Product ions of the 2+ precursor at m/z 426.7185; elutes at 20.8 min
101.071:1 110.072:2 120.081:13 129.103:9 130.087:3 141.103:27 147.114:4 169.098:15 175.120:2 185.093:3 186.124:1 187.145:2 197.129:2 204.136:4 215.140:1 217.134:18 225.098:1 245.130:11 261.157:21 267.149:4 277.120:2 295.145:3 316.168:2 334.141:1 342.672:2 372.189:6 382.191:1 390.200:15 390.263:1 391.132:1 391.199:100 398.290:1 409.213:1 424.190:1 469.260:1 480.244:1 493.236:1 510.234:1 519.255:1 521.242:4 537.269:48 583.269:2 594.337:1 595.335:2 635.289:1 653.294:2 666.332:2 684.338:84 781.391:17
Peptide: APFFEGGK
Estimated confidence: near certain
Monoisotopic mass: 851.4178 Da; Bonds covered: 7 of 7; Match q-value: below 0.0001; Protein's organism: Nitratidesulfovibrio vulgaris
Peak labels: 147.11 [y1]; 204.14 [y2]; 261.16 [y3]; 390.20 [y4]; 537.27 [y5]; 684.34 [y6]; 342.67 [y6²⁺]; 781.39 [y7]; 391.20 [y7²⁺]; 169.10 [b2]; 316.17 [b3]; 129.10 [y1-H2O]; 130.09 [y1-NH3]; 186.12 [y2-H2O]; 372.19 [y4-H2O]; 519.26 [y5-H2O]; 666.33 [y6-H2O]; 382.19 [y7-H2O²⁺]; 141.10 [a2]; 217.13 [internal PF-CO]; 245.13 [internal PF]; 267.15 [internal FF-CO]; 277.12 [internal FE]; 295.15 [internal FF]; 334.14 [internal FEG]; 424.19 [internal FFE]; 521.24 [internal PFFE]; 635.29 [internal PFFEGG]; 120.08 [imm(F)]

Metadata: Species listed for the study: Nitratidesulfovibrio vulgaris str. Hildenborough and Methanococcus maripaludis S2. Conditions of this sample: material: whole cells; medium: CCMA medium, anaerobic, 37 °C; time: stationary phase. enzyme=trypsin. The measurements used Orbitrap Exploris 480 as the mass spectrometer and HCD for fragmentation.